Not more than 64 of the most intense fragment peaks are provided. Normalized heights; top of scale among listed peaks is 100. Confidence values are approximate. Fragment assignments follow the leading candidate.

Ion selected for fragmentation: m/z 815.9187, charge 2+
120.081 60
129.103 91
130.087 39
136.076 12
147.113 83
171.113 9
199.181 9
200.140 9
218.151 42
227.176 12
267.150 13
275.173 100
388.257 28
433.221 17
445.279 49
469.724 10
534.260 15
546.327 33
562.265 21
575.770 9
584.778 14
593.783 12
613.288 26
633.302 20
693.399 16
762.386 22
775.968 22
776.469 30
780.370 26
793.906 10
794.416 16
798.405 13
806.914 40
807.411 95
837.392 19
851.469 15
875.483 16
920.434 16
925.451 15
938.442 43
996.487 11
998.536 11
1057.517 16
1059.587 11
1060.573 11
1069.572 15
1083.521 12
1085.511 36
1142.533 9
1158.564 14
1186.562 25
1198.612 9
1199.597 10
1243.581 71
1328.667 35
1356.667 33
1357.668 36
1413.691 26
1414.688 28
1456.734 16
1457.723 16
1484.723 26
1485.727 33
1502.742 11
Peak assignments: 147.11 y1, 218.15 y2, 275.17 y3, 388.26 y4, 445.28 y5, 546.33 y6, 693.40 y7, 851.47 y9, 998.54 y10, 1069.57 y11, 1198.61 y12, 433.22 b3, 562.27 b4, 633.30 b5, 780.37 b6, 837.39 b7, 938.44 b8, 469.72 b8++, 1085.51 b9, 1186.56 b10, 593.78 b10++, 1243.58 b11, 1356.67 b12, 1413.69 b13, 1484.72 b14, 129.10 y1-H2O, 130.09 y1-NH3, 200.14 y2-H2O, 920.43 b8-H2O, 584.78 b10-H2O++, 613.29 b11-H2O++, 1057.52 a9, 1158.56 a10, 1328.67 a12, 1456.73 a14, 806.91 prec-H2O++, 807.41 prec-NH3++, 171.11 internal GL, 120.08 Imm-F, 1357.67 b12 M+1, 1414.69 b13 M+1, 1485.73 b14 M+1
Best match: RFEEAFGTFTGLGAK
Match probability: 0.99
Molecular formula: C75H111N19O22 | Calculated monoisotopic mass: 1629.8151 Da | Explained intensity: 82% | Protein match: Aminotransferase, DegT/DnrJ/EryC1/StrS family (DVU_3005, Q726V1) | Location: 34-48 | Species: Nitratidesulfovibrio vulgaris | Neutral mass: 1629.823 Da

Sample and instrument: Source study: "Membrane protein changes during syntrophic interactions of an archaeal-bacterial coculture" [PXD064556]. Organisms in this study: Nitratidesulfovibrio vulgaris str. Hildenborough and Methanococcus maripaludis S2. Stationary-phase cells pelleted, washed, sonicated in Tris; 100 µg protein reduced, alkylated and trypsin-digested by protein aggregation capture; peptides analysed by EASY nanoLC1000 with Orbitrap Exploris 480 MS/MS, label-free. Conditions of this sample: material: whole cells; medium: CCMA medium, anaerobic, 37 °C; time: stationary phase. enzyme=trypsin. Tandem mass spectra were obtained on Orbitrap Exploris 480 by means of HCD fragmentation.